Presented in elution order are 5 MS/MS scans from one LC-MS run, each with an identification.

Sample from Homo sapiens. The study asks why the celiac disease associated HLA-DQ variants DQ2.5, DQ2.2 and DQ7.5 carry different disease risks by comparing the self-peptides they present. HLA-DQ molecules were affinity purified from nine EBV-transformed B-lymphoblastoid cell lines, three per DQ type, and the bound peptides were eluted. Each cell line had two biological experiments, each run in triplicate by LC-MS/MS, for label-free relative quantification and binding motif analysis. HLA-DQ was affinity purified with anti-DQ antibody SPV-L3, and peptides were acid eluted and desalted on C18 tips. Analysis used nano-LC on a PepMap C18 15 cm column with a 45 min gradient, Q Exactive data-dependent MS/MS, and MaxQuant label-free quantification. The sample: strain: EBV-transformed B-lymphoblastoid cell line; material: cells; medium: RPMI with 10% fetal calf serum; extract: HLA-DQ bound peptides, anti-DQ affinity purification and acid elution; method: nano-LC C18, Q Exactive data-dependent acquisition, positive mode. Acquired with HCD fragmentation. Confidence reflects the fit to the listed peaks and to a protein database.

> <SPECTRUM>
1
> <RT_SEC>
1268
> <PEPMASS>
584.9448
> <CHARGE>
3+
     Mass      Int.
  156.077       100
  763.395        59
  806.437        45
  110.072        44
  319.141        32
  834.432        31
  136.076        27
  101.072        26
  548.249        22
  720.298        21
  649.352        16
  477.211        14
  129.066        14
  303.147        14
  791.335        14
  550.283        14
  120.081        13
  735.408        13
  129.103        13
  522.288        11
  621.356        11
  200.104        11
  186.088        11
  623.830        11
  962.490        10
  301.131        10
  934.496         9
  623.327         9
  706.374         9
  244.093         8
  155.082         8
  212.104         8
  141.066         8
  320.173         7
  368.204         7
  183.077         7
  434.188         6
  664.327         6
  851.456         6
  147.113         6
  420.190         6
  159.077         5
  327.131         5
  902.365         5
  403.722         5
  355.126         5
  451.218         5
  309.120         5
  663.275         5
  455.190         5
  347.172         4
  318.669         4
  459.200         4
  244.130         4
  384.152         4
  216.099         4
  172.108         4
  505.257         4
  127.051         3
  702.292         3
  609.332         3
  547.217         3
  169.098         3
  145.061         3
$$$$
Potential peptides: {"YRMVVGGAQAGDAGTYH": "high, 99%"}
Error: +4.3 ppm
Bond coverage: 15 of 16
Protein: Immunoglobulin superfamily member 8 (IGSF8, Q969P0)
Residues: 253-269
Species: Homo sapiens
Fragment annotation: immonium Q 101.072; immonium H 110.072; int. GA 129.066; immonium Y 136.076; int. GT-H2O 141.066; y1 156.077; int. GT 159.077; int. AQ-CO 172.108; int. GGA 186.088; int. AQ 200.104; int. AGD 244.093; y2-H2O 301.131; b2-NH3 303.147; y2 319.141; b2 320.173; y3 420.190; b3-NH3 434.188; b3 451.218; y4-H2O 459.200; y4 477.211; a4 522.288; y5 548.249; b4 550.283; a5 621.356; b5 649.352; y6 663.275; y7-H2O 702.292; b6 706.374; y7 720.298; b7 763.395; y8 791.335; a8 806.437; b8 834.432; y9-NH3 902.365; a9 934.496; b9 962.490

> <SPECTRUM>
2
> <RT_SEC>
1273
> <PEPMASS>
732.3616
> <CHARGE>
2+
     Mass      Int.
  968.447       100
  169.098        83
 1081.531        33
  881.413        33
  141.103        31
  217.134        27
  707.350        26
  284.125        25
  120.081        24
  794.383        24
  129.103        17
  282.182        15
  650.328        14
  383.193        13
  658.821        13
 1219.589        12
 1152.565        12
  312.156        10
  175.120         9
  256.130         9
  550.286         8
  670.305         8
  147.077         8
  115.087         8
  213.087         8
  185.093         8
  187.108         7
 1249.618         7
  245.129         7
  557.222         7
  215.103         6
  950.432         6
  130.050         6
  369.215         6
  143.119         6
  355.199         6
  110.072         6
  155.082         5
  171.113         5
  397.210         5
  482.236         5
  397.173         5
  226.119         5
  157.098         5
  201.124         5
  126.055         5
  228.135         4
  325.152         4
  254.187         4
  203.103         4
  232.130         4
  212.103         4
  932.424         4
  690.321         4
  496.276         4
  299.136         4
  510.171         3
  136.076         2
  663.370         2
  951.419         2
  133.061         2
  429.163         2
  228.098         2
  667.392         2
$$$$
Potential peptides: {"VDPAISSSGPAGSYR": "high, 99%"}
Error: +2.3 ppm
Bond coverage: 10 of 14
Protein: Lysosomal alpha-glucosidase (GAA, P10253)
Residues: 442-456
Species: Homo sapiens
Fragment annotation: immonium Y 136.076; int. PA-CO 141.103; int. GP 155.082; int. PA 169.098; y1 175.120; int. DP-CO 185.093; a2 187.108; int. IS 201.124; int. DP 213.087; b2 215.103; int. GPA 226.119; int. PAI 282.182; int. DPA 284.125; b3 312.156; a4 355.199; int. PAIS 369.215; b4 383.193; int. DPAI 397.210; y4 482.236; b5 496.276; y6 650.328; y7-NH3 690.321; y7 707.350; y8 794.383; y9 881.413; y10-H2O 950.432; y10-NH3 951.419; y10 968.447; y11 1081.531; y12 1152.565; y13 1249.618

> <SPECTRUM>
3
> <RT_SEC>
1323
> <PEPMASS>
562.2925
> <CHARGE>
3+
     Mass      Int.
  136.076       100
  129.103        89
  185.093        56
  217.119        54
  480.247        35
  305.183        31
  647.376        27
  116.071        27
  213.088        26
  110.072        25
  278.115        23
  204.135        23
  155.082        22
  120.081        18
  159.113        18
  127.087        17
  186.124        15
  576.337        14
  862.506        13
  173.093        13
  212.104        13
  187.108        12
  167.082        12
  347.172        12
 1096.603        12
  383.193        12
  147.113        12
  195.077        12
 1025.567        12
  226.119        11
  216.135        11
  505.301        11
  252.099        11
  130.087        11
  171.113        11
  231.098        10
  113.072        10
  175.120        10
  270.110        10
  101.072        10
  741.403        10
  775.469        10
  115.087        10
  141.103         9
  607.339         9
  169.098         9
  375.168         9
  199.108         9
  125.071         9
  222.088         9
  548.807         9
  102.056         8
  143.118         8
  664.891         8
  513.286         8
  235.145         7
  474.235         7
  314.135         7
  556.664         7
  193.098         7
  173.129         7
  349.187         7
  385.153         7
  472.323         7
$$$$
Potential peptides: {"N(+0.98)PGGYVAYSKAATVTGK": "high, 99%"}
Error: +5.3 ppm
Bond coverage: 12 of 16
Protein: Transferrin receptor protein 1 (TFRC, P02786)
Residues: 215-231
Species: Homo sapiens
Fragment annotation: y1-H2O 129.103; y1-NH3 130.087; immonium Y 136.076; y1 147.113; a2 185.093; y2-H2O 186.124; y2-NH3 187.108; b2-H2O 195.077; y2 204.135; int. PGG 212.104; b2 213.088; b3-H2O 252.099; b3 270.110; int. GGY 278.115; y3 305.183; int. PGGY 375.168; int. PGGYV 474.235; y5 505.301; y10^2 513.286; y11^2 548.807; y6 576.337; y7 647.376; y8 775.469; y9 862.506; y10 1025.567; y11 1096.603

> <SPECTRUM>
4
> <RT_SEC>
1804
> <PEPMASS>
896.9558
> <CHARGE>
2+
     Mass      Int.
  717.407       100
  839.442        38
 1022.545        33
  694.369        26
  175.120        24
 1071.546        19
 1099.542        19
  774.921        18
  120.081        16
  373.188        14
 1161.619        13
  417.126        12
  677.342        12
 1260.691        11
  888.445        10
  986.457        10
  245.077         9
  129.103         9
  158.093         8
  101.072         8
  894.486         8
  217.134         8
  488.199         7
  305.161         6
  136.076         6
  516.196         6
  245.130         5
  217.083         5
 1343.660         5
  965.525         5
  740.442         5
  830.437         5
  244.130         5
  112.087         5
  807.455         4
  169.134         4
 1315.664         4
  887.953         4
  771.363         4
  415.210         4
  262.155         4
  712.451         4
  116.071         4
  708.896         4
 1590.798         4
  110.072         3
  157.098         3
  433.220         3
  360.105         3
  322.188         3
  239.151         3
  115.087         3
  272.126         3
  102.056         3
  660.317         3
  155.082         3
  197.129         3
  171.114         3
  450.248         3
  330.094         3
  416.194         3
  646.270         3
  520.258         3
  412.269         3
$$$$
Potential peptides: {"DEDGVVRGASIPFQFR": "high, 99%"}
Error: +3.7 ppm
Bond coverage: 13 of 15
Protein: Calcium-binding and coiled-coil domain-containing protein 2 (CALCOCO2, Q13137)
Residues: 111-126
Species: Homo sapiens
Fragment annotation: immonium Q 101.072; immonium E 102.056; immonium R-NH3 112.087; immonium F 120.081; int. GV-CO 129.103; int. GV 157.098; y1-NH3 158.093; y1 175.120; a2 217.083; int. PF-CO 217.134; b2 245.077; int. PF 245.130; int. DGV 272.126; y2-NH3 305.161; y2 322.188; b3 360.105; int. PFQ 373.188; int. GVVR 412.269; b4 417.126; y3-NH3 433.220; y3 450.248; a5 488.199; b5 516.196; int. PFQF 520.258; y5-NH3 677.342; y5 694.369; y13-NH3^2 708.896; y13^2 717.407; b7 771.363; y14^2 774.921; y6 807.455; y15-H2O^2 830.437; y15^2 839.442; precursor-H2O^2 887.953; precursor-NH3^2 888.445; y7 894.486; y8 965.525; b10 986.457; y9 1022.545; a11 1071.546; b11 1099.542; y10-NH3 1161.619; y11-NH3 1260.691; a13 1315.664; b13 1343.660

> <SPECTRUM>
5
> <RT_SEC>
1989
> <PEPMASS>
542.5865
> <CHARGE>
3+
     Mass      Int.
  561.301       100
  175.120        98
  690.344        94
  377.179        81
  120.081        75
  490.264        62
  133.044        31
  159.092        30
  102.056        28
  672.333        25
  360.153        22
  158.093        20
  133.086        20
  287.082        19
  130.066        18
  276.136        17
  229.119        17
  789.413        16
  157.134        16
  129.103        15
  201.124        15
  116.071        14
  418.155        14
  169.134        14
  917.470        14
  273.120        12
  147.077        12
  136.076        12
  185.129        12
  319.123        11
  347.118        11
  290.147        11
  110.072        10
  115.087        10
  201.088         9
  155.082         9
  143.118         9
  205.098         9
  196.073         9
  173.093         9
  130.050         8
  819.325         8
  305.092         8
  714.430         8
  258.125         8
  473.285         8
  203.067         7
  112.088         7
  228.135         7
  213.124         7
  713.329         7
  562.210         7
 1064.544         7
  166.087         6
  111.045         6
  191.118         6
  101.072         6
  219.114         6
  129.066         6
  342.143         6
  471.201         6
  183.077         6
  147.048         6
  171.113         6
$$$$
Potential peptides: {"GSC(+57.02)WAFGAVEAISDR": "high, 99%"}
Error: +4.5 ppm
Bond coverage: 10 of 14
Protein: Cathepsin B (CTSB, P07858)
Residues: 106-120
Species: Homo sapiens
Fragment annotation: int. GA-CO 101.072; immonium E 102.056; immonium R-NH3 112.088; immonium F 120.081; int. GA 129.066; immonium C(cam) 133.044; int. AV-CO 143.118; int. AI-CO 157.134; y1-NH3 158.093; immonium W 159.092; int. AV 171.113; int. EA-CO 173.093; y1 175.120; int. EA-H2O 183.077; int. AI 185.129; int. AF-CO 191.118; int. EA 201.088; int. IS 201.124; int. SD 203.067; int. FG 205.098; int. AF 219.114; int. GAV 228.135; int. VE 229.119; int. WA 258.125; y2-NH3 273.120; int. AFG 276.136; b3-H2O 287.082; y2 290.147; b3 305.092; int. C(+57.02)W-CO 319.123; int. C(+57.02)W 347.118; y3-NH3 360.153; y3 377.179; int. C(+57.02)WA 418.155; y4 490.264; y5 561.301; b5 562.210; y6-H2O 672.333; y6 690.344; y7 789.413; b8-H2O 819.325; y9 917.470; y10 1064.544